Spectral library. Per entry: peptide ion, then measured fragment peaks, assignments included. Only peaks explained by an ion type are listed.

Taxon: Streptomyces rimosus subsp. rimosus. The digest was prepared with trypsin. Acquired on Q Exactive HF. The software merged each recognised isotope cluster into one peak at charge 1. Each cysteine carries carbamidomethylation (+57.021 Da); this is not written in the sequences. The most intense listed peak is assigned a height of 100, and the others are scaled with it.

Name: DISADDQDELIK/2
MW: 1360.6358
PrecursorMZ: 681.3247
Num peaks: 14
147.113 13 y1
201.124 100 a2
229.119 23 b2
260.198 6 y2
298.139 9 b3-H2O
316.150 6 b3
373.282 6 y3
502.324 8 y4
672.819 6 prec-NH3^2
745.412 9 y6
860.437 17 y7
975.464 33 y8
1046.506 23 y9
1133.535 63 y10
Reliability: 99%

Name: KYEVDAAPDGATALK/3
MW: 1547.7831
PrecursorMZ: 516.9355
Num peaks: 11
129.103 56 y1-H2O
130.087 18 y1-NH3
136.076 11 Imm-Y
147.113 39 y1
331.237 11 y3
495.228 9 b9^2
560.346 16 y6
635.302 15 b5
675.371 41 y7
706.344 20 b6
772.424 100 y8
Reliability: 98%